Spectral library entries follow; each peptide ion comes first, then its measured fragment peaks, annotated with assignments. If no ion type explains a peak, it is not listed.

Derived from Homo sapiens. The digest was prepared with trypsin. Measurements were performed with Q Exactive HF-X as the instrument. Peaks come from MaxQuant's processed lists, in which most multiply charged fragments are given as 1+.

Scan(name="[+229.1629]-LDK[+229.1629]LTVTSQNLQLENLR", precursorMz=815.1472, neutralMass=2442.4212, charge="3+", peak_mz=[101.071, 175.119, 230.170, 315.260, 343.255, 385.220, 402.246, 458.282, 531.292, 644.373, 772.429, 885.517, 900.629, 928.625, 999.558, 1001.677, 1011.662, 1029.672, 1100.747, 1127.623, 1128.740, 1211.779, 1214.649, 1229.790, 1298.814, 1315.695, 1316.822, 1414.766, 1416.885, 1426.871, 1444.880, 1515.812, 1558.922, 1672.006, 1800.064, 1986.156, 2443.428], abundance=[121, 333, 999, 91, 133, 63, 166, 364, 68, 135, 106, 130, 188, 234, 163, 147, 108, 459, 152, 87, 242, 81, 209, 249, 77, 234, 122, 125, 105, 94, 210, 124, 479, 144, 91, 120, 626], ion=["Imm-Q", "y1", "intact tag", "a1", "b1", "y3-17", "y3", "b2", "y4", "y5", "y6", "y7", "a4", "b4", "y8", "a5", "b5-18", "b5", "a6", "y9", "b6", "b7-18", "y10", "b7", "b8-18", "y11", "b8", "y12", "a9", "b9-18", "b9", "y13", "b10", "b11", "b12", "y15", "p"])
Confidence in the match: 99%

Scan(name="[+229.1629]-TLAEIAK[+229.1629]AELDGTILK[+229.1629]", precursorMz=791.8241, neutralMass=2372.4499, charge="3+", peak_mz=[230.170, 331.218, 376.276, 489.359, 515.339, 602.444, 644.382, 757.465, 760.514, 875.540, 1185.761, 1385.841, 1498.925, 1613.951, 1617.002, 1772.019, 1998.193, 2043.247, 2373.458], abundance=[509, 56, 158, 82, 75, 40, 55, 40, 130, 39, 69, 99, 35, 170, 37, 60, 29, 28, 999], ion=["intact tag", "b1", "y1", "y2", "b3", "y3", "b4", "b5", "y5", "y6", "b7", "b9", "b10", "b11", "y11", "b13", "b15", "y15", "p"])
Confidence in the match: 99%

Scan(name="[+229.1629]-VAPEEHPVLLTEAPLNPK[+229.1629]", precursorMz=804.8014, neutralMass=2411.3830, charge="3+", peak_mz=[110.071, 169.134, 183.149, 197.129, 211.144, 227.103, 230.170, 235.119, 267.109, 301.243, 302.135, 310.212, 325.187, 329.238, 376.276, 400.276, 423.296, 473.329, 569.361, 587.372, 626.371, 700.456, 727.419, 755.414, 797.509, 864.478, 868.546, 874.462, 892.473, 961.532, 989.526, 997.588, 1060.599, 1088.594, 1098.638, 1173.681, 1201.678, 1211.718, 1286.771, 1314.762, 1324.800, 1397.800, 1526.841, 1544.853, 1615.889], abundance=[316, 118, 42, 137, 36, 17, 251, 30, 26, 29, 20, 117, 57, 95, 136, 149, 23, 734, 20, 150, 105, 35, 61, 449, 391, 210, 102, 52, 999, 17, 235, 43, 403, 556, 79, 65, 399, 45, 24, 116, 22, 152, 57, 38, 32], ion=["Imm-H", "internal PV-28", "internal PL-28", "internal PV", "internal PL", "internal PE", "intact tag", "internal HP", "internal EH", "a1", "internal TEA", "internal PVL", "internal PLN", "b1", "y1", "b2", "internal PVLL", "y2", "y3-18", "y3", "b4", "y4", "a5", "b5", "y5", "a6", "y6", "b6-18", "b6", "b16-18^2", "b7", "y7", "a8", "b8", "y8", "a9", "b9", "y9", "a10", "b10", "y10", "b11-18", "b12-18", "b12", "b13"])
Confidence in the match: 99%

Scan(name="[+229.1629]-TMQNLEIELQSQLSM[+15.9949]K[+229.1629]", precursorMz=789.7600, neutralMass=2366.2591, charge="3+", peak_mz=[101.071, 102.055, 198.087, 215.139, 216.098, 225.123, 230.170, 242.150, 243.134, 311.172, 326.146, 329.182, 331.218, 344.156, 356.218, 357.177, 371.193, 372.177, 376.276, 459.313, 462.259, 523.312, 546.345, 590.318, 610.344, 659.430, 676.365, 704.360, 723.428, 787.489, 817.445, 833.476, 851.487, 874.521, 918.492, 929.460, 938.519, 946.487, 1002.579, 1031.577, 1059.572, 1066.577, 1115.663, 1160.622, 1171.590, 1188.614, 1301.698], abundance=[76, 77, 49, 88, 96, 69, 211, 81, 179, 35, 28, 41, 52, 18, 18, 19, 17, 23, 235, 140, 115, 81, 400, 192, 328, 209, 24, 586, 135, 62, 440, 18, 43, 199, 81, 90, 96, 999, 64, 24, 268, 35, 26, 30, 27, 380, 76], ion=["Imm-Q", "Imm-E", "internal QS-18", "internal LE-28", "internal QS", "internal LE-18", "intact tag", "internal LQ", "internal LE", "internal LQS-18", "internal QSQ-18", "internal LQS", "b1", "internal QSQ", "internal LEI", "internal NLE", "internal ELQ", "internal EIE", "y1", "y2-64", "b2", "y2", "y3-64", "b3", "y3", "y4-64", "a4", "b4", "y4", "y5-64", "b5", "y5-18", "y5", "y6-64", "a6", "b6-17", "y6", "b6", "y7-64", "a7", "b7", "y7", "y8-64", "a8", "b8-17", "b8", "b9"])
Confidence in the match: 99%